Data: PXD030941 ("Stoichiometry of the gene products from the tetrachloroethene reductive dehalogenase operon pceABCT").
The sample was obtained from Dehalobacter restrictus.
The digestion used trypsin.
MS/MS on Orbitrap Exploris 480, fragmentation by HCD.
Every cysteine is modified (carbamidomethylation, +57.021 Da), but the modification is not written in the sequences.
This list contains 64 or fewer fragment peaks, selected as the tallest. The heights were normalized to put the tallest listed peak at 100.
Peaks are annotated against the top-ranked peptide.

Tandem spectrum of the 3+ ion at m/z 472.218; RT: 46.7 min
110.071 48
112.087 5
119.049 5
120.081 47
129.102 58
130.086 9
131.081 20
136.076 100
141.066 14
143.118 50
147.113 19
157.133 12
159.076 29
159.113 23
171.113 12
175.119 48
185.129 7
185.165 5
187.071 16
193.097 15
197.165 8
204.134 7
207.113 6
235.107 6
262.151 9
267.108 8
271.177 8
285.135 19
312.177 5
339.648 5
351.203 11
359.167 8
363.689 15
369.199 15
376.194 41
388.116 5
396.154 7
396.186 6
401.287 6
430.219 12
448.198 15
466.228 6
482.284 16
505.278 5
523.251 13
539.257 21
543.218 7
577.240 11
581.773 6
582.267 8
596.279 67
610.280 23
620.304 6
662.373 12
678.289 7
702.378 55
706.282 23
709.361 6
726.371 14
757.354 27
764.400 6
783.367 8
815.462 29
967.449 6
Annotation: 175.12: y1 +R, 262.15: y2 +S, 376.19: y3 +N, 539.26: y4 +Y, 596.28: y5 +G, 709.36: y6 +I, 967.45: y8 +EE, 448.20: b3 +YFH, 577.24: b4 +E, 706.28: b5 +E, 359.17: y3-NH3, 678.29: a5, 396.15: int. HEE, 543.22: int. FHEE, 110.07: H immonium, 112.09: R-NH3 immonium, 120.08: F immonium, 136.08: Y immonium
Possible peptides:
1. YFHEEIGYNSR (0.99)
Modifications: none; Calculated mass: 1413.6313 Da; Matched intensity: 41%; Stretches of unproven order: Y1-H3